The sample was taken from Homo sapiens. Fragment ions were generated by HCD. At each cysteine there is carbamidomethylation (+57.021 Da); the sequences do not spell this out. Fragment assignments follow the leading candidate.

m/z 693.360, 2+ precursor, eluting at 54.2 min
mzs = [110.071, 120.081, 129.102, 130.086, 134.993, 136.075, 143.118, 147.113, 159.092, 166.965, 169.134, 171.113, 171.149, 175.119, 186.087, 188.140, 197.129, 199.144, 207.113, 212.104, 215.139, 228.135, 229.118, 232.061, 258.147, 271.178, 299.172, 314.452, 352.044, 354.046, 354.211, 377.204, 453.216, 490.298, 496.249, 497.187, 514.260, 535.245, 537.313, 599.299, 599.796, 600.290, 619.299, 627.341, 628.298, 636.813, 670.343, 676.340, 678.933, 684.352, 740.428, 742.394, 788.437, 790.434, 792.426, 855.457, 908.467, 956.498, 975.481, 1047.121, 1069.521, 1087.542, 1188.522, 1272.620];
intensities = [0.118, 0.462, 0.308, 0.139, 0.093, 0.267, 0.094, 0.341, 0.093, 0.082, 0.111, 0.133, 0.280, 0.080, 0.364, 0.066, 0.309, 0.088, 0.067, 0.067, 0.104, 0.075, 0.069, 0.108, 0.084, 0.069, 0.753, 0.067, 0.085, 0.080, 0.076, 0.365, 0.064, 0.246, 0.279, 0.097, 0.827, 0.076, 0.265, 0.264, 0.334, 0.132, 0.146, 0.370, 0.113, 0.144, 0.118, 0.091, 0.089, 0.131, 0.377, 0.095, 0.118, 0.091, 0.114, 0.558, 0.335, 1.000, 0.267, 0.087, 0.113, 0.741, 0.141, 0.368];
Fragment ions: 147.11 = y1 +K, 377.20 = y3 +TE, 514.26 = y4 +H, 627.34 = y5 +I, 740.43 = y6 +L, 855.46 = y7 +D, 956.50 = y8 +T, 1087.54 = y9 +M, 1272.62 = y11 +GQ, 636.81 = y11 2+, 171.11 = b2 +IG, 299.17 = b3 +Q, 129.10 = y1-H2O, 130.09 = y1-NH3, 258.15 = y2-H2O, 496.25 = y4-H2O, 1069.52 = y9-H2O, 599.30 = y10-H2O 2+, 599.80 = y10-NH3 2+, 628.30 = y11-NH3 2+, 143.12 = a2, 271.18 = a3, 684.35 = p-H2O 2+, 186.09 = GQ internal, 229.12 = DL internal, 110.07 = H immonium
What it could be:
- IGQMTDLIHTEK - 99%
Modifications: none; Molecular formula: C59H100N16O20S; Intensity explained: 62%; Source protein: Prolyl 4-hydroxylase subunit alpha-1 (P4HA1, P13674); Organism: Homo sapiens; Precursor neutral mass: 1384.705 Da; Order not fixed by the main ion series: T10-E11